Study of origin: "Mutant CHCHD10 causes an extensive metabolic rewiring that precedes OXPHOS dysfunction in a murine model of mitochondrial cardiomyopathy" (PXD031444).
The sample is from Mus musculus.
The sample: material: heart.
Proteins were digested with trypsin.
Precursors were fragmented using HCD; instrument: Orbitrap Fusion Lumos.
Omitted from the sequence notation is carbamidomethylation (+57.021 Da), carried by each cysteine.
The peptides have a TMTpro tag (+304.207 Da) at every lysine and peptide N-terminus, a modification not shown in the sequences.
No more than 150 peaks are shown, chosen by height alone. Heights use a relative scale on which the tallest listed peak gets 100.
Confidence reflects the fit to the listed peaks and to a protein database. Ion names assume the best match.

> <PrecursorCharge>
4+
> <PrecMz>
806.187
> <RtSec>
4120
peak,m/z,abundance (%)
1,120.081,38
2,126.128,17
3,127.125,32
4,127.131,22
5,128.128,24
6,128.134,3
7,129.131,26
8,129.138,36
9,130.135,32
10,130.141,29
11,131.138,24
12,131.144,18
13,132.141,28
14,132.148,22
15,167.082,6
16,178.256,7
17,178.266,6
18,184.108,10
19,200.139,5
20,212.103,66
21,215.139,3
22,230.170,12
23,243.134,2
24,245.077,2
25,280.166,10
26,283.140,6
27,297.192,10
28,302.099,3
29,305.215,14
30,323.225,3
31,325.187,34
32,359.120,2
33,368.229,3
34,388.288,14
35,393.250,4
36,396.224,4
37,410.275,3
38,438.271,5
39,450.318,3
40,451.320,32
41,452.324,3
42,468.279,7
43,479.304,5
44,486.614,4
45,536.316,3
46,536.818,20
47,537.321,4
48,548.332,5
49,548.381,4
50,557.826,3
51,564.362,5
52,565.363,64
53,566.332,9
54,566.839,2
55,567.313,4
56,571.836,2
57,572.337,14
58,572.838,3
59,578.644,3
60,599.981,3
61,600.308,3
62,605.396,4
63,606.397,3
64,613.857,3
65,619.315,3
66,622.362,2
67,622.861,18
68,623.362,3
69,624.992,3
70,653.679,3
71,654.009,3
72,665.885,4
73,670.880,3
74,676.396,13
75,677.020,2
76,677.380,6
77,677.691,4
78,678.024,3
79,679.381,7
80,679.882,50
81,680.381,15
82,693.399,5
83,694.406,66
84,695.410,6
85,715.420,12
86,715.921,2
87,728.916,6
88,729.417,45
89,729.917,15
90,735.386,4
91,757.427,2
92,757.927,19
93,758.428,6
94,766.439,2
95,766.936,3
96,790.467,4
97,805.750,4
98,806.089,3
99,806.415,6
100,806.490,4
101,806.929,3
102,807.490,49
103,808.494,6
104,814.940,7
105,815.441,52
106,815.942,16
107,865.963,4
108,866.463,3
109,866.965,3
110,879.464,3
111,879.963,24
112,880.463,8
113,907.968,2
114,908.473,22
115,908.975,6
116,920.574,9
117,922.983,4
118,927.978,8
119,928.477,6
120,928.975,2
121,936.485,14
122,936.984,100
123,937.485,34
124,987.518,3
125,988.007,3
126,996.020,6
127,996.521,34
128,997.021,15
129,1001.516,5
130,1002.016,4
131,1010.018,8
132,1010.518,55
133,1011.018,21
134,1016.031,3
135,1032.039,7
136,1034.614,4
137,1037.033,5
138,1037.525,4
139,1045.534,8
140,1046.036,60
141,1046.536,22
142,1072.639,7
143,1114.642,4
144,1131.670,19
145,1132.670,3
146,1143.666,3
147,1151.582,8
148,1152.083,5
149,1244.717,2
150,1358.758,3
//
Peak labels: 451.320 = y1 +K, 565.363 = y2 +N, 694.406 = y3 +E, 920.574 = y5 +IL, 1034.614 = y6 +N, 1131.670 = y7 +P, 468.279 = b1 +Y, 479.304 = b3++ +GK, 1072.639 = b4 +D, 536.818 = b4++, 1143.666 = b5 +A, 572.337 = b5++, 1244.717 = b6 +T, 622.861 = b6++, 1358.758 = b7 +N, 679.882 = b7++, 729.417 = b8++ +V, 757.927 = b9++ +G, 815.441 = b10++ +D, 879.963 = b11++ +E, 908.473 = b12++ +G, 936.984 = b13++ +G, 1010.518 = b14++ +F, 1046.036 = b15++ +A, 1151.582 = b17++ +PN, 548.332 = y2-NH3, 676.396 = y3-H2O, 677.380 = y3-NH3, 790.467 = y4-NH3, 1114.642 = y7-NH3, 557.826 = y7-NH3++, 613.857 = b6-H2O++, 670.880 = b7-H2O++, 927.978 = b13-H2O++, 1001.516 = b14-H2O++, 1037.033 = b15-H2O++, 184.108 = int PN-CO, 212.103 = int PN, 215.139 = int LE-CO, 243.134 = int LE, 245.077 = int DE, 283.140 = int APN, 302.099 = int GDE, 325.187 = int PNI, 359.120 = int GDEG, 396.224 = int APNI, 438.271 = int PNIL, 567.313 = int PNILE, 120.081 = imm F, 305.215 = tag ion, 126.128 = reporter, 127.125 = reporter, 127.131 = reporter, 128.128 = reporter, 128.134 = reporter, 129.131 = reporter, 129.138 = reporter, 130.135 = reporter, 130.141 = reporter, 131.138 = reporter, 131.144 = reporter, 132.141 = reporter, 132.148 = reporter, 452.324 = y1 13C, 537.321 = b4++ 13C, 572.838 = b5++ 13C, 623.362 = b6++ 13C, 680.381 = b7++ 13C, 695.410 = y3 13C, 729.917 = b8++ 13C, 758.428 = b9++ 13C, 815.942 = b10++ 13C, 880.463 = b11++ 13C, 908.975 = b12++ 13C, 928.477 = b13-H2O++ 13C, 928.975 = b13-H2O++ 13C2, 937.485 = b13++ 13C, 1002.016 = b14-H2O++ 13C, 1011.018 = b14++ 13C, 1046.536 = b15++ 13C, 1132.670 = y7 13C, 1152.083 = b17++ 13C
Proposed peptide: YGKDATNVGDEGGFAPNILENK
Posterior probability: 0.99
Other contenders: -
Molecular formula: C124[13C]21H228N30[15N]6O45
Theoretical neutral mass: 3220.7186 Da
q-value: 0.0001
Organism: Mus musculus
Precursor neutral mass: 3220.719 Da